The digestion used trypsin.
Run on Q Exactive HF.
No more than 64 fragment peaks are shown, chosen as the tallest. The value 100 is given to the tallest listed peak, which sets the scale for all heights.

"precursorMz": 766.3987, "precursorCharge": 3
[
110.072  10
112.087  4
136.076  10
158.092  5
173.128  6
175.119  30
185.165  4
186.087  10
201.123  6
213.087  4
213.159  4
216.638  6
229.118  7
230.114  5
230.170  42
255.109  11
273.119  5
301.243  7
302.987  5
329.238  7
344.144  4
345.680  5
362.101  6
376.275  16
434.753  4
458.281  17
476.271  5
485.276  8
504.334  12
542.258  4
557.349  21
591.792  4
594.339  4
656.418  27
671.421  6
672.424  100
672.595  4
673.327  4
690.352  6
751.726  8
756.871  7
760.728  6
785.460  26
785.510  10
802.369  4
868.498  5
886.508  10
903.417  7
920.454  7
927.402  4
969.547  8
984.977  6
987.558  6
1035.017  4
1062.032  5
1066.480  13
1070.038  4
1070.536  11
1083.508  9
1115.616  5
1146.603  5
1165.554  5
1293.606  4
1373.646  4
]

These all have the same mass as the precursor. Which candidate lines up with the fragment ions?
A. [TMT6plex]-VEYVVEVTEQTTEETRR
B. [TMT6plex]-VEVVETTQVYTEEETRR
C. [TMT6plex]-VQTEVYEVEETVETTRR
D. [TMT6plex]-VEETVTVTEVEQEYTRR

Answer: B, [TMT6plex]-VEVVETTQVYTEEETRR.

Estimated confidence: 0.99
Assignments: 175.12 is y1; 216.64 is y3²⁺; 690.35 is y5; 345.68 is y5²⁺; 1083.51 is y8; 542.26 is y8²⁺; 591.79 is y9²⁺; 756.87 is y12²⁺; 984.98 is y16²⁺; 329.24 is b1; 458.28 is b2; 557.35 is b3; 656.42 is b4; 785.46 is b5; 886.51 is b6; 987.56 is b7; 1115.62 is b8; 1062.03 is b16²⁺; 158.09 is y1-NH3; 673.33 is y5-NH3; 802.37 is y6-NH3; 903.42 is y7-NH3; 1066.48 is y8-NH3; 1165.55 is y9-NH3; 1293.61 is y10-NH3; 868.50 is b6-H2O; 969.55 is b7-H2O; 301.24 is a1; 760.73 is parent-NH3³⁺; 201.12 is EV-CO internal; 229.12 is EV internal; 230.11 is TQ internal; 112.09 is immonium R-NH3; 136.08 is immonium Y; 230.17 is cleaved tag